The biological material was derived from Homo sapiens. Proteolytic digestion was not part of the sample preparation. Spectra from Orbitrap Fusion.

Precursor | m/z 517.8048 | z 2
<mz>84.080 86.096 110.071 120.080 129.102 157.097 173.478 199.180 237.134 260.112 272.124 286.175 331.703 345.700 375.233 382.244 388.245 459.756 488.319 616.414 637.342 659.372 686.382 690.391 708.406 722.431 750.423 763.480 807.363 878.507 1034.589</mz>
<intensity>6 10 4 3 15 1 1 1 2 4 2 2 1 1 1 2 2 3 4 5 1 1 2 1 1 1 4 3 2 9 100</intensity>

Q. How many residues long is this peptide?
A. It contains 9 residues.

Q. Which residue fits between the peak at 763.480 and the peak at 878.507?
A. gap=115.027; residue=aspartate (D); residue mass=115.027

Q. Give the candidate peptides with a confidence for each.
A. GVDFKIRTV
Probability correct: 99%

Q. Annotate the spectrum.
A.
Imm-K-NH3: 84.080
Imm-L/I: 86.096
Imm-F: 120.080
a2: 129.102
b2: 157.097
b3: 272.124
y3: 375.233
y6^2: 382.244
y4: 488.319
y5: 616.414
y6: 763.480
y7: 878.507

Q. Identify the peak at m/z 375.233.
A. m/z 375.233 is labelled y3, which refers to the last 3 residues (RTV), charge 1+.

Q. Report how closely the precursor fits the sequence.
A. The theoretical m/z is 517.8033, which gives an error of +2.9 ppm.